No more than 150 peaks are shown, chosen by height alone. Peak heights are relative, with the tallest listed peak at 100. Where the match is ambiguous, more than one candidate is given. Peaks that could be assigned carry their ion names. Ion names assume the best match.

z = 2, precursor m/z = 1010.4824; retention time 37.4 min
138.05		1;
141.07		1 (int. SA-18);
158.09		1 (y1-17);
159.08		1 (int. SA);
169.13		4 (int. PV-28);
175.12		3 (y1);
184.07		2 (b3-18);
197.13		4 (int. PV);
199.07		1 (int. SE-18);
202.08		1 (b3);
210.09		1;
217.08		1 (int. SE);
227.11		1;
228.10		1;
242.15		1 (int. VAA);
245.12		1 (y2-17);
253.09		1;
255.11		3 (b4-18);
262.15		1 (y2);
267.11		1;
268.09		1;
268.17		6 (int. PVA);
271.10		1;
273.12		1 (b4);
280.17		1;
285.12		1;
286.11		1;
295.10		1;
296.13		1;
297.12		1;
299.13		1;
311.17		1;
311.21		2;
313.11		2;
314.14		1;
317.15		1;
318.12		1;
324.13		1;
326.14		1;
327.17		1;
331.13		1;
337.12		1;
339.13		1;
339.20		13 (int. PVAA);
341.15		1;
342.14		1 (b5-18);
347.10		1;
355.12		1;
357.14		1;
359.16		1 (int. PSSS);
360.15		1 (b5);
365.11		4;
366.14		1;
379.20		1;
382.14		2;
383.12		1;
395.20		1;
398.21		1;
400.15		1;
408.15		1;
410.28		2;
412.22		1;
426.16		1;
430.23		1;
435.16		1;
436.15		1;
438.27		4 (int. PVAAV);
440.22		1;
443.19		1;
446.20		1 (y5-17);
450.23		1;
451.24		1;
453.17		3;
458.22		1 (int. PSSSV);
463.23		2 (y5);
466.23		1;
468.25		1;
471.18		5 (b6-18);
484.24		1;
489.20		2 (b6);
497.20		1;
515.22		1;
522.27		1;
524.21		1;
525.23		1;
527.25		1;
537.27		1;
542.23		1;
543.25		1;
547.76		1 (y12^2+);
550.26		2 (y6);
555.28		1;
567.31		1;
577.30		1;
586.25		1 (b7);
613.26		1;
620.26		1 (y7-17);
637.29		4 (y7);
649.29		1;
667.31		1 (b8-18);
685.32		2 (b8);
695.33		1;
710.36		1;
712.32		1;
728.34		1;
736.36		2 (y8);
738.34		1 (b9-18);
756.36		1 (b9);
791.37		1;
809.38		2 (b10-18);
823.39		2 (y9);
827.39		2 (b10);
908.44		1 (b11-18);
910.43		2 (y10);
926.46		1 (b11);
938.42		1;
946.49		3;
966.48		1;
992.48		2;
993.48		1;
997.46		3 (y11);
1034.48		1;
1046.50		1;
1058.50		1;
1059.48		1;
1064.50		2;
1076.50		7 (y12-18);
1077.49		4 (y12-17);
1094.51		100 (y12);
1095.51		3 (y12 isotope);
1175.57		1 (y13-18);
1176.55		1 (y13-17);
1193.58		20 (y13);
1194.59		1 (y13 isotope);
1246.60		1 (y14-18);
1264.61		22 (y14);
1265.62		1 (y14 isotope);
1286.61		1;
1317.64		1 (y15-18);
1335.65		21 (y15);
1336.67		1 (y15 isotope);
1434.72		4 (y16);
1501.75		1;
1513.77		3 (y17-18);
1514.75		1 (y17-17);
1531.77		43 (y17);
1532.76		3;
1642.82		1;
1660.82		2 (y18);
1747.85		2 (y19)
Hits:
1) GGSASEPVAAVPSSSVSSGGSSR (confident, 99%)
Elemental formula: C80H134N26O35
Calculated mass: 2018.9505 Da
Error: -0.1 ppm
Bonds covered: 18 of 22
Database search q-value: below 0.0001
Protein match: Uncharacterized protein (TGME49_232800, S8EZP4)
Location: 338-360
Residues the ladder does not order: G1-S3, G19-S21

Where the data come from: Organism(s): Toxoplasma gondii ME49. The study asks how formin 1 (FRM1) in Toxoplasma gondii is positioned at the parasite apex and regulated during the switch from intracellular replication to motility. Proteins bound to beads, likely co-purifying with FRM1, were identified by mass spectrometry; this revealed a complex with a protein methyltransferase. Experimental condition: strain: ME49; extract: in-gel tryptic digest. The enzyme used for digestion was trypsin. MS instrument: Orbitrap Eclipse.